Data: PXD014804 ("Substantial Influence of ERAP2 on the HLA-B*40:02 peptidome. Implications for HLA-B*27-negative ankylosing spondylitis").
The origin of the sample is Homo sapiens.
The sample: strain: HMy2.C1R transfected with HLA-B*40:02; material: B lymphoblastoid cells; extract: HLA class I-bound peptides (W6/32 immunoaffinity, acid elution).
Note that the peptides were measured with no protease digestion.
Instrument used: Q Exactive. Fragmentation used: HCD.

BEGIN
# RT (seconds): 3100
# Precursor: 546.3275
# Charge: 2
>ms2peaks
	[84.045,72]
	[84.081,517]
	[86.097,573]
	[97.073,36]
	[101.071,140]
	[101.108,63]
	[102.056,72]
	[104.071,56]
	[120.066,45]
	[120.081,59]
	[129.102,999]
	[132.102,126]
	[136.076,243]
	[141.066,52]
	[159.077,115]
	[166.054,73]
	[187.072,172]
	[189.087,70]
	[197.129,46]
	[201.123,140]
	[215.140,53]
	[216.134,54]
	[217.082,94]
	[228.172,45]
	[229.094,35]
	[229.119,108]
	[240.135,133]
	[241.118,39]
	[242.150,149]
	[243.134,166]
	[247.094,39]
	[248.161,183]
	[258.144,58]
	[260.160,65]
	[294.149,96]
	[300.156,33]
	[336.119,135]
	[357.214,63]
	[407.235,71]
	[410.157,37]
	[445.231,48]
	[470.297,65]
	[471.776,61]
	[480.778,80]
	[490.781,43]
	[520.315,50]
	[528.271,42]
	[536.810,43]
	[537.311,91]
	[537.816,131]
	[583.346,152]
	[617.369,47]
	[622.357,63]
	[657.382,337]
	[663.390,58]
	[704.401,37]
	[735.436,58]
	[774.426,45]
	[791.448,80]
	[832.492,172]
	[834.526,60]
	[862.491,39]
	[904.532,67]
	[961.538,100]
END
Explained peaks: 132.102 (y_1 +L), 260.160 (y_2 +Q), 622.357 (y_5 +FSK), 735.436 (y_6 +I), 258.144 (b_2 +KE), 357.214 (b_3 +V), 470.297 (b_4 +I), 617.369 (b_5 +F), 704.401 (b_6 +S), 832.492 (b_7 +K), 480.778 (b_8(2+) +Q), 242.150 (y_2-H2O), 243.134 (y_2-NH3), 240.135 (b_2-H2O), 241.118 (b_2-NH3), 471.776 (b_8-H2O(2+)), 101.108 (a_1), 537.816 (p-NH3(2+)), 84.045 (imm(E-H2O)), 84.081 (imm(K-NH3)), 86.097 (imm(L/I)), 101.071 (imm(Q)), 102.056 (imm(E)), 120.081 (imm(F))
Best candidate: KEVIFSKQL - 0.99
Molecular formula: C51H86N12O14 | Monoisotopic mass: 1090.6386 Da | Precursor error: +1.6 ppm | Matched intensity: 41% | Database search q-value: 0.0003 | Observed mass: 1090.640 Da | Stretches of unproven order: K1-E2